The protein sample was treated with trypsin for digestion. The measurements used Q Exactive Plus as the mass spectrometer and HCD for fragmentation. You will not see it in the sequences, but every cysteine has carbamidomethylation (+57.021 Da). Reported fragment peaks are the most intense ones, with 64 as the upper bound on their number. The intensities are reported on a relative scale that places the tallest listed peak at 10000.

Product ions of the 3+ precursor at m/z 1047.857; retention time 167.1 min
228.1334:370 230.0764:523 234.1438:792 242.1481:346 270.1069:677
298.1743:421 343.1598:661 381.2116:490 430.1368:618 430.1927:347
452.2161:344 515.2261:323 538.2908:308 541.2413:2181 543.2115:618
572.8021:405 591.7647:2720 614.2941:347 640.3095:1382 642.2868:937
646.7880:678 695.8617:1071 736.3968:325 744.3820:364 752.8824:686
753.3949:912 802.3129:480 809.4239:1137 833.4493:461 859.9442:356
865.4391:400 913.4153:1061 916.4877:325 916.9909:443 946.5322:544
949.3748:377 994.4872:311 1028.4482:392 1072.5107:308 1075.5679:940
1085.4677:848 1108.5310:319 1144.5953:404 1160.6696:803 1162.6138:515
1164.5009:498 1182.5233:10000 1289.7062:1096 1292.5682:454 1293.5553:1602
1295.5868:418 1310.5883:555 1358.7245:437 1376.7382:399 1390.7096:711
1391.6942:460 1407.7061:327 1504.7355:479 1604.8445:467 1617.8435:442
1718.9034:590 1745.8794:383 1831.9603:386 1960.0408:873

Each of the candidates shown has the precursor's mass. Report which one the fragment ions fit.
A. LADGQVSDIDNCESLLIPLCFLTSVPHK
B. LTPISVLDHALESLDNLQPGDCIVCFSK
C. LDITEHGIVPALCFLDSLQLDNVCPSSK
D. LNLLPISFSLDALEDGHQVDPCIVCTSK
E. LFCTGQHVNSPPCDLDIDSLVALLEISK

Option B: LTPISVLDHALESLDNLQPGDCIVCFSK. Looking at matched b and y ions, we get 0 for A, 20 for B, 3 for C, 2 for D and 1 for E.

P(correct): 99%
Ion assignments: 1182.5233 = y10 | 591.7647 = y10^2 | 541.2413 = y4 | 1293.5553 = y11-NH3 | 640.3095 = y5 | 1289.7062 = b12 | 913.4153 = y7 | 642.2868 = internal PGDCIV | 753.3949 = y6 | 1960.0408 = b18 | 1085.4677 = y9 | 1160.6696 = b11 | 234.1438 = y2 | 646.7880 = y11-H2O^2 | 270.1069 = internal PGD | 343.1598 = internal LDN | 430.1368 = internal PGDC | 1718.9034 = b16 | 1310.5883 = y11 | 230.0764 = internal DN | 1164.5009 = y10-H2O | 381.2116 = y3 | 1604.8445 = b15 | 1292.5682 = y11-H2O | 916.9909 = b17^2 M+1 | 1358.7245 = b13-H2O | 298.1743 = internal PIS | 1376.7382 = b13 | 1028.4482 = y8 | 1831.9603 = b17 | 228.1334 = internal NL | 859.9442 = b16^2 | 430.1927 = internal SLDN | 242.1481 = internal LQ | 916.4877 = b17^2